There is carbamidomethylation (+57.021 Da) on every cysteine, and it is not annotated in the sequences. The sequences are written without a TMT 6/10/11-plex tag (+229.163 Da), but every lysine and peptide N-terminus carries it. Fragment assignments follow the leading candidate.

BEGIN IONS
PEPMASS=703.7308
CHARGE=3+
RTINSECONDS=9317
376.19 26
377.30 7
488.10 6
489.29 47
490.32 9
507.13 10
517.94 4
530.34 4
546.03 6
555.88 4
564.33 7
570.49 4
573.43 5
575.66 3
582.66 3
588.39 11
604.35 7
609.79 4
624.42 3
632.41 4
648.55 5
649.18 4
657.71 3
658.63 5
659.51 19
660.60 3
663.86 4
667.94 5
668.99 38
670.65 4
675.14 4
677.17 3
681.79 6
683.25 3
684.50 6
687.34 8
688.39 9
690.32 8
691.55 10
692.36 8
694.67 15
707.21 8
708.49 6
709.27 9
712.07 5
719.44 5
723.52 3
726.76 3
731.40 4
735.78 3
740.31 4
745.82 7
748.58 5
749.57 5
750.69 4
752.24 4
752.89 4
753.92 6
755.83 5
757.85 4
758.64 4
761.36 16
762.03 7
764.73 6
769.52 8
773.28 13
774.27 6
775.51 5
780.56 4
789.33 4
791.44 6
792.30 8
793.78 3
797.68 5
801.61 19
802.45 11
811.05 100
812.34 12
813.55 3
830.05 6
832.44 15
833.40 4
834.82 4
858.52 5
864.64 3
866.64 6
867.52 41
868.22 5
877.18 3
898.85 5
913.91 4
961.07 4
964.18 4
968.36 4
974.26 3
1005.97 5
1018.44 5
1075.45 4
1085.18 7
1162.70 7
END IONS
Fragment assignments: y1 (376.19), y2 (489.29), y3 (588.39), b5 (832.44), b7 (1018.44), b8 (1075.45), b10 2+ (668.99), b12 2+ (761.36), b13 2+ (811.05), b14 2+ (867.52), b11-H2O 2+ (688.39), y11-NH3 2+ or y11-H2O 2+ (687.34), y2 M+1 (490.32), b5 M+1 (833.40)
Proposed peptide: FQDVIGEGNFGQVLK (prob. 0.99)
Elemental formula: C91[13C]8H155N21[15N]2O27
Monoisotopic mass: 2108.1672 Da
Bonds covered: 7 of 14
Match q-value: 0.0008
Measured neutral mass: 2108.171 Da
Order not shown by the fragments: F1-I5, G6-E7, N9-F10, G11-Q12

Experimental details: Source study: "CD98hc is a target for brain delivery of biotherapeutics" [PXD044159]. Source organism: Homo sapiens. Enzymatic digestion was performed using trypsin. Fragmentation by CID; spectra measured on Orbitrap Fusion. Fragment m/z values are accurate only to about 0.5.